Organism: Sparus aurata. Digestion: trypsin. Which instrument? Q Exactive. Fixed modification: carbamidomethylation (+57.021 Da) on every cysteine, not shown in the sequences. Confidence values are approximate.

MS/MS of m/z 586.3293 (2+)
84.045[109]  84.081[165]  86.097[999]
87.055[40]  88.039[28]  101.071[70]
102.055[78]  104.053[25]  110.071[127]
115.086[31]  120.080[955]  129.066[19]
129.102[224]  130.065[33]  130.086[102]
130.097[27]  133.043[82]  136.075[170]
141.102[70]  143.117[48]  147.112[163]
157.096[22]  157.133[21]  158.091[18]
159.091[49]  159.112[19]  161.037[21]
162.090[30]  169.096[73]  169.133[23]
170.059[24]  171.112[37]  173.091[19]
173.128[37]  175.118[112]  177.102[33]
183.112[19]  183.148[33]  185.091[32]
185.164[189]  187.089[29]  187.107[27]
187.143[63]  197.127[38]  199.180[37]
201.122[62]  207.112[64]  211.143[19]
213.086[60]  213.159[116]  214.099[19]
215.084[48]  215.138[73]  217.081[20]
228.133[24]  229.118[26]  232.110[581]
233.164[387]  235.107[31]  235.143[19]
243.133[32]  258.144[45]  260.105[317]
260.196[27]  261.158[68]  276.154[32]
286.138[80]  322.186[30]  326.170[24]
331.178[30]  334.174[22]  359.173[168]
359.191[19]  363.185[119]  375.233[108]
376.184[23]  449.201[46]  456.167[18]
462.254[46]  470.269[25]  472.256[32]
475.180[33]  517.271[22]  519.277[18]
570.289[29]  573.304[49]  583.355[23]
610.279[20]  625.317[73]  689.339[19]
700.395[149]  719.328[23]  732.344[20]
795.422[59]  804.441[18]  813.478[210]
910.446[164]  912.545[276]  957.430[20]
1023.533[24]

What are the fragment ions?
86.10 = immonium L/I; 88.04 = immonium D; 133.04 = a1; 158.09 = y1-17; 175.12 = y1; 232.11 = a2; 260.11 = b2; 326.17 = int LPD; 331.18 = a3; 359.17 = b3; 375.23 = y3; 472.26 = b4; 570.29 = y5-17; 700.40 = y6; 813.48 = y7; 912.55 = y8

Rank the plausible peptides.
{"CVVILPDSIR": "99%"}

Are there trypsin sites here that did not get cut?
No.

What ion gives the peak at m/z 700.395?
m/z 700.395 is identified as y6, representing the last 6 residues (LPDSIR), charge 1+.

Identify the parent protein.
Cystathionine beta-synthase (CBS, A0A671XCX4), residues 394 to 403.